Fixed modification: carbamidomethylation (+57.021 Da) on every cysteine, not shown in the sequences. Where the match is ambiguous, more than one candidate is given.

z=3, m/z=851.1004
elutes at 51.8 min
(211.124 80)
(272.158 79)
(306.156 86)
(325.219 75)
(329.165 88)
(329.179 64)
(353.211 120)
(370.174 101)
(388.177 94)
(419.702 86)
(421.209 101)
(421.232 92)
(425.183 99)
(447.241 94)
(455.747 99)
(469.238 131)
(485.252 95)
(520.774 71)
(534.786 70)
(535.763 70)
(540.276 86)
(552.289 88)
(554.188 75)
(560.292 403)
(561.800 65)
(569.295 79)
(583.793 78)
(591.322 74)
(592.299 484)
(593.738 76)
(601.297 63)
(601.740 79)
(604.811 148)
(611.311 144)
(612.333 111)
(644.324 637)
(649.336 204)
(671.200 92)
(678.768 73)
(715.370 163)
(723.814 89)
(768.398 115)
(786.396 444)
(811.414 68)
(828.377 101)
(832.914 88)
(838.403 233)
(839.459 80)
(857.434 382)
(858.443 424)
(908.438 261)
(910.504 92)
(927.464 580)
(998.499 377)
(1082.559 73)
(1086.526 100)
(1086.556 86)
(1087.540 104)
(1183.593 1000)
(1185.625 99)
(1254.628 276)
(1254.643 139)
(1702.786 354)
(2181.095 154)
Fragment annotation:
mz,ion
644.324,y6
786.396,y8 +AA
857.434,y9 +A
1183.593,y13
592.299,y13²⁺
1254.628,y14 +A
272.158,b3 +LAS
612.333,b7
839.459,b10 +GAV
910.504,b11 +A
329.179,VAAS internal
370.174,PSGGA internal
469.238,PSGGAV internal
Matches: {"LASVPSGGAVAASSAAAPSAAAAAPAAEEK": "good, 90%"}
Modifications: none
Elemental formula: C108H179N31O40
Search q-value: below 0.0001
Protein: Large ribosomal subunit protein P2 (LOC109063036, A0A8C2C0M3)
Protein positions: 62-91
Measured neutral mass: 2550.279 Da
Order not fixed by the main ion series: L1-S3, V4-G7, G8-V10, A12-A16, P18-A21, P25-K30

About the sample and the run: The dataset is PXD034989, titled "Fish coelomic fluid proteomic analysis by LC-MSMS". Proteins were subjected to digestion with trypsin. The experiment used timsTOF Pro as its mass spectrometer.